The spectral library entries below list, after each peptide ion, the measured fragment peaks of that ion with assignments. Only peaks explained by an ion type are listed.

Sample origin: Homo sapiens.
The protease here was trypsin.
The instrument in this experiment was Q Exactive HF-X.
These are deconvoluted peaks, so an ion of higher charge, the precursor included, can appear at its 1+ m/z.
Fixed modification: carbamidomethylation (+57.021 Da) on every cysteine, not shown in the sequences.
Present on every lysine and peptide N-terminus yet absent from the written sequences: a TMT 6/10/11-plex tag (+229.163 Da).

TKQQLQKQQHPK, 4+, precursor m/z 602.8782
[110.072] 15 Imm-H
[230.171] 46 cleaved tag
[331.218] 3 b1
[376.277] 20 y1
[473.330] 55 y2
[610.388] 5 y3
[788.540] 2 a3
[816.535] 4 b3
[916.602] 4 a4
[944.596] 8 b4
[1057.679] 6 b5
[1185.740] 6 b6
[1643.055] 5 a8
[1671.054] 11 b8
[1771.122] 13 a9
[1799.115] 22 b9
[1936.173] 12 b10
[2078.292] 4 y11
[2408.494] 100 p
Assignment confidence: 99%